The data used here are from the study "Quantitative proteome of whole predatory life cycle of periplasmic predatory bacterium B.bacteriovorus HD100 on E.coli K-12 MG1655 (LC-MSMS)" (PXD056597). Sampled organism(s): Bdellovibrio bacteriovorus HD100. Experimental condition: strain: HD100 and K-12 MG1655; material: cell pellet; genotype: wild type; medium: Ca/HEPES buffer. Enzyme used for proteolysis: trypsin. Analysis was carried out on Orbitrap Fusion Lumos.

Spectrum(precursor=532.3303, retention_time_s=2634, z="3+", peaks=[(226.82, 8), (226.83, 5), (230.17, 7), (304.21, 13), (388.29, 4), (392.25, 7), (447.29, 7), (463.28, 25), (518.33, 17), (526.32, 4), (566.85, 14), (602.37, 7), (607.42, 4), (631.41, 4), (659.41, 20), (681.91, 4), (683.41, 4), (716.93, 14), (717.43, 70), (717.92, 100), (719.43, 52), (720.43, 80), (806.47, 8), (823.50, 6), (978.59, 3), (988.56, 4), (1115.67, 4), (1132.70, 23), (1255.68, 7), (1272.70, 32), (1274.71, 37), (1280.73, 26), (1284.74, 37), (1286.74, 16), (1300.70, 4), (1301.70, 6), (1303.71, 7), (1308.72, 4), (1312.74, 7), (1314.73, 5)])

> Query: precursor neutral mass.
1593.969 Da, obtained as 3 × (m/z − 1.00728).

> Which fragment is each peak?
304.21 -> y2^2 | 392.25 -> b1 | 463.28 -> b2 | 518.33 -> y6^2 | 526.32 -> prec-H2O^3 | 566.85 -> y7^2 | 602.37 -> y8^2 | 607.42 -> y2 | 631.41 -> a4 | 659.41 -> b4 | 719.43 -> y3-NH3 | 806.47 -> y4-NH3 | 823.50 -> y4 | 988.56 -> b7 | 1115.67 -> y7-NH3 | 1132.70 -> y7

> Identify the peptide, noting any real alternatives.
(tmtpro)-SAPVISEK(tmtpro)R
Confidence: 0.99
Alternative assignments: none

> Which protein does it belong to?
Lipoprotein (Bd1913, Q6MLU2), residues 59 to 67.